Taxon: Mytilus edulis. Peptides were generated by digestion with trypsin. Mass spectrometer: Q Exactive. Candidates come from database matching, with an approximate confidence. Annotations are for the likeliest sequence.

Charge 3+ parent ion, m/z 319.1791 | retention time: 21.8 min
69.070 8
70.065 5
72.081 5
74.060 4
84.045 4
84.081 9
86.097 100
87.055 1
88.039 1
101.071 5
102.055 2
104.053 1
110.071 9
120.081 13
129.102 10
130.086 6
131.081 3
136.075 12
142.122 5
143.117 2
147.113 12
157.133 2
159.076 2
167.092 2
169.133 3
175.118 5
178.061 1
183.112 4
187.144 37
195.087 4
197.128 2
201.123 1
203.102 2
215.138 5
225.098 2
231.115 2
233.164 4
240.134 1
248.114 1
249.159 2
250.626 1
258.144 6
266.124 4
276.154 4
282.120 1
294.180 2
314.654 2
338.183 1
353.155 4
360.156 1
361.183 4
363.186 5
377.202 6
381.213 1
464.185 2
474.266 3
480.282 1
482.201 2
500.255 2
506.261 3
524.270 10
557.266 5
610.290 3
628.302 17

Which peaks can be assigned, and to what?
147.113 = y1 +K, 74.060 = y1++, 276.154 = y2 +E, 363.186 = y3 +S, 250.626 = y4++ +H, 557.266 = y5 +G, 628.302 = y6 +A, 314.654 = y6++, 215.138 = b2 +IT, 129.102 = y1-H2O, 130.086 = y1-NH3, 258.144 = y2-H2O, 610.290 = y6-H2O, 197.128 = b2-H2O, 187.144 = a2, 167.092 = internal GH-CO, 195.087 = internal GH, 225.098 = internal HS, 266.124 = internal AGH, 282.120 = internal GHS, 353.155 = internal AGHS, 84.045 = immonium E-H2O, 84.081 = immonium K-NH3, 86.097 = immonium L/I, 102.055 = immonium E, 110.071 = immonium H

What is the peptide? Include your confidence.
1) ITIAGHSEK | 0.99

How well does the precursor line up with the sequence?
Using the theoretical m/z of 319.1784, one obtains an error of +2.1 ppm.

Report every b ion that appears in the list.
b2.

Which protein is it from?
PpnK (MEDL_37389, A0A8S3SZP5), residues 196 to 204 (not unique: other genes encoding it, 1).

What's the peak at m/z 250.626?
m/z 250.626: y4++, the last 4 residues (HSEK), charge 2+.